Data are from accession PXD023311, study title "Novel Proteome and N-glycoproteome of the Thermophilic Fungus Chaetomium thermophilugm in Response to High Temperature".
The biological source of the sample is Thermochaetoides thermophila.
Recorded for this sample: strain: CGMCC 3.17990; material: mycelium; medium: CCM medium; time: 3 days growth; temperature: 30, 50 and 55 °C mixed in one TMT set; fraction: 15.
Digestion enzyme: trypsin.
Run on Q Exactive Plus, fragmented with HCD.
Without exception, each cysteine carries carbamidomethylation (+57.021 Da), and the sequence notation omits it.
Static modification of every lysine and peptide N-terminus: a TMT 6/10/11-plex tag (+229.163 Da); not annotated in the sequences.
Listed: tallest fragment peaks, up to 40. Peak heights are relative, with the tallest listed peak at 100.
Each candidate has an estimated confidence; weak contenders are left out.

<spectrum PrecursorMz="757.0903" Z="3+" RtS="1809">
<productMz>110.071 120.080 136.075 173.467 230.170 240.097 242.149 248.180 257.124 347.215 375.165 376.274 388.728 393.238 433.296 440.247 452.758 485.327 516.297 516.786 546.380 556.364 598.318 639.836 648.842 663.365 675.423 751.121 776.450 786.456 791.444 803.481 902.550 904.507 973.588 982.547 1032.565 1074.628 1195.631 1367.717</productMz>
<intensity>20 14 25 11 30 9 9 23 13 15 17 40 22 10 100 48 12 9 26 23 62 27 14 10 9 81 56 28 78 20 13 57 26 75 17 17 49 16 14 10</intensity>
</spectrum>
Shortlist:
* TNAFLQQYTAVQELGK (0.99)
Modified residues: only the fixed ones; Precursor mass error: -1.3 ppm; Backbone bonds with an ion: 13 of 15; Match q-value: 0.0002; From protein: Uncharacterized protein (CTHT_0054330, G0SBP7); Location: 274-289
What each peak is: 433.296: y2 | 663.365: b4 | 776.450: b5 | 904.507: b6 | 546.380: y3 | 803.481: y5 | 675.423: y4 | 1032.565: b7 | 376.274: y1 | 230.170: cleaved tag | 516.297: b3 | 902.550: y6 | 136.075: imm Y | 786.456: y5-17 | 973.588: y7 | 1074.628: y8 | 1195.631: b8 | 120.080: imm F | 257.124: int. QQ | 1367.717: b10 | 393.238: y5-18^2 | 242.149: int. LQ